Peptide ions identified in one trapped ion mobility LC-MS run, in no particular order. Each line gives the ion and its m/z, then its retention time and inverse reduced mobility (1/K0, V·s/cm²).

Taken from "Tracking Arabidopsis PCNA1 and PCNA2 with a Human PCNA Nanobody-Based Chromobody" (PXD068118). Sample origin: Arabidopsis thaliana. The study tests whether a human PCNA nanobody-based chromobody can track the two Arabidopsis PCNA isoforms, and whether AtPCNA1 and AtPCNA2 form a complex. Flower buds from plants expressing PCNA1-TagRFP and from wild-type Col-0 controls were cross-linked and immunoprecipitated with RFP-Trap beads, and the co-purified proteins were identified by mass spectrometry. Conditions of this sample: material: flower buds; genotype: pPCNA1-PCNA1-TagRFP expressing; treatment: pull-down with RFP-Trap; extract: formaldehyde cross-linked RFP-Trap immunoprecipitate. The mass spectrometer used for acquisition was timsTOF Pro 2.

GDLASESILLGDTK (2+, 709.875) RT 49.4 min; 1/K0 = 0.974
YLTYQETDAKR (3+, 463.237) RT 14.7 min; 1/K0 = 0.769
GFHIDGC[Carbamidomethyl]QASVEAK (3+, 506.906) RT 23.0 min; 1/K0 = 0.800
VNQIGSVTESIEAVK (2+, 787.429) RT 46.2 min; 1/K0 = 1.040
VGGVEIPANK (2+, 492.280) RT 21.1 min; 1/K0 = 0.789
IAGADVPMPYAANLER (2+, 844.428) RT 53.3 min; 1/K0 = 1.047
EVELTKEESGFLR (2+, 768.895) RT 38.5 min; 1/K0 = 1.030
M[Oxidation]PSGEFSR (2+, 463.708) RT 16.5 min; 1/K0 = 0.775
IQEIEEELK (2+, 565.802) RT 29.4 min; 1/K0 = 0.877
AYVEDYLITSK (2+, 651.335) RT 43.2 min; 1/K0 = 0.945
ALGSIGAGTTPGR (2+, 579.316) RT 21.6 min; 1/K0 = 0.869
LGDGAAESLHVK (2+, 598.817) RT 19.1 min; 1/K0 = 0.940
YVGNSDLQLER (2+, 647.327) RT 25.9 min; 1/K0 = 0.922
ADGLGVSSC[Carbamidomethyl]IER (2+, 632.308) RT 25.6 min; 1/K0 = 0.925
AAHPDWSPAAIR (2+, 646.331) RT 28.2 min; 1/K0 = 0.948
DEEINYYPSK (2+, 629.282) RT 21.7 min; 1/K0 = 0.895
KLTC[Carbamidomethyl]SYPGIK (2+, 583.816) RT 18.3 min; 1/K0 = 0.888
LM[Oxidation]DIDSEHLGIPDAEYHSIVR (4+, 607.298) RT 50.8 min; 1/K0 = 0.895
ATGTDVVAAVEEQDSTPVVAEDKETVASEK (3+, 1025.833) RT 45.6 min; 1/K0 = 1.049
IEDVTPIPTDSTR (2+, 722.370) RT 30.6 min; 1/K0 = 0.965
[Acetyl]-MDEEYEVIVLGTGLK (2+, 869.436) RT 76.9 min; 1/K0 = 1.125
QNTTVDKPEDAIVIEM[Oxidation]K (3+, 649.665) RT 28.7 min; 1/K0 = 0.903
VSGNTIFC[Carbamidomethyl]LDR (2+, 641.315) RT 46.3 min; 1/K0 = 0.911
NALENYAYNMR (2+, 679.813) RT 34.8 min; 1/K0 = 0.968
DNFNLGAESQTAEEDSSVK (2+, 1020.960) RT 32.6 min; 1/K0 = 1.132
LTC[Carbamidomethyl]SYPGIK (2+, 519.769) RT 22.1 min; 1/K0 = 0.833
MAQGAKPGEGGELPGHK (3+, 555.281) RT 12.3 min; 1/K0 = 0.851
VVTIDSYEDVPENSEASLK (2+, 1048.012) RT 43.7 min; 1/K0 = 1.152
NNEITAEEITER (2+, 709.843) RT 25.4 min; 1/K0 = 0.951
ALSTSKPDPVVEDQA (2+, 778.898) RT 22.0 min; 1/K0 = 1.007
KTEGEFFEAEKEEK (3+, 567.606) RT 17.6 min; 1/K0 = 0.858
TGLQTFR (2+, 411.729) RT 21.2 min; 1/K0 = 0.756
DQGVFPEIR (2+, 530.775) RT 42.0 min; 1/K0 = 0.828
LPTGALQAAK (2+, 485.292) RT 22.6 min; 1/K0 = 0.809
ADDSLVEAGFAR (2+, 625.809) RT 37.2 min; 1/K0 = 0.905
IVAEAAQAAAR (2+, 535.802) RT 14.9 min; 1/K0 = 0.821
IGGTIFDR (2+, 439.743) RT 31.5 min; 1/K0 = 0.773
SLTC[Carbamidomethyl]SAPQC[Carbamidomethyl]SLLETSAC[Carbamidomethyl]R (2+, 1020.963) RT 39.7 min; 1/K0 = 1.142
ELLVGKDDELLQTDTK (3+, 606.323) RT 43.6 min; 1/K0 = 0.833
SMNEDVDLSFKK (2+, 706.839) RT 30.0 min; 1/K0 = 0.963
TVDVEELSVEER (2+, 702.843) RT 36.1 min; 1/K0 = 0.951
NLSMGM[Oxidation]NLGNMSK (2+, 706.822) RT 31.5 min; 1/K0 = 0.961
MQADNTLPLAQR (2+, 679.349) RT 30.6 min; 1/K0 = 0.944
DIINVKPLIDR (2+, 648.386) RT 52.0 min; 1/K0 = 0.978
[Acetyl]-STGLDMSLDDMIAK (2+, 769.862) RT 70.2 min; 1/K0 = 1.066
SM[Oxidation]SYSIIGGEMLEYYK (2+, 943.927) RT 65.2 min; 1/K0 = 1.115
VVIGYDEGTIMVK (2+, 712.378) RT 49.0 min; 1/K0 = 0.978
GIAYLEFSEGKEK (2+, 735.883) RT 39.5 min; 1/K0 = 1.025
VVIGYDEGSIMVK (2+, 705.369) RT 47.9 min; 1/K0 = 0.989
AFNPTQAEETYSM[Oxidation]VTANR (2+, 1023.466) RT 42.9 min; 1/K0 = 1.130
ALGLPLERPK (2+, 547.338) RT 34.9 min; 1/K0 = 0.883
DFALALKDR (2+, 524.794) RT 35.8 min; 1/K0 = 0.868
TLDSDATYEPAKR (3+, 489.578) RT 14.3 min; 1/K0 = 0.797
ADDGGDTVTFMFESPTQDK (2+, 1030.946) RT 56.6 min; 1/K0 = 1.162
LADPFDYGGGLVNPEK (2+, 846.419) RT 60.9 min; 1/K0 = 1.054
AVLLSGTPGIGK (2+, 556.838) RT 39.8 min; 1/K0 = 0.860
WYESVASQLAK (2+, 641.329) RT 39.8 min; 1/K0 = 0.936
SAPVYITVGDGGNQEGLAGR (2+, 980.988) RT 42.0 min; 1/K0 = 1.126
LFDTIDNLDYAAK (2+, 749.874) RT 55.3 min; 1/K0 = 0.997
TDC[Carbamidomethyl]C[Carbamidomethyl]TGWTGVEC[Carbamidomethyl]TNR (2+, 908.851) RT 23.1 min; 1/K0 = 1.062
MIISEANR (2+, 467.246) RT 18.6 min; 1/K0 = 0.805
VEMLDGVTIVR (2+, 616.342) RT 53.0 min; 1/K0 = 0.902
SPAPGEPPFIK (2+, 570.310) RT 35.9 min; 1/K0 = 0.849
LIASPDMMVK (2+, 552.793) RT 41.2 min; 1/K0 = 0.851
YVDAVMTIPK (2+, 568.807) RT 41.5 min; 1/K0 = 0.879
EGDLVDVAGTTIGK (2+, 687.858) RT 43.4 min; 1/K0 = 0.951
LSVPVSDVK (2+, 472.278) RT 29.3 min; 1/K0 = 0.807
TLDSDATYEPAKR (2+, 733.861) RT 14.3 min; 1/K0 = 1.005
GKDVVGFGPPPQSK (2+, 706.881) RT 23.0 min; 1/K0 = 0.954
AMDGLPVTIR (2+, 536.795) RT 46.9 min; 1/K0 = 0.842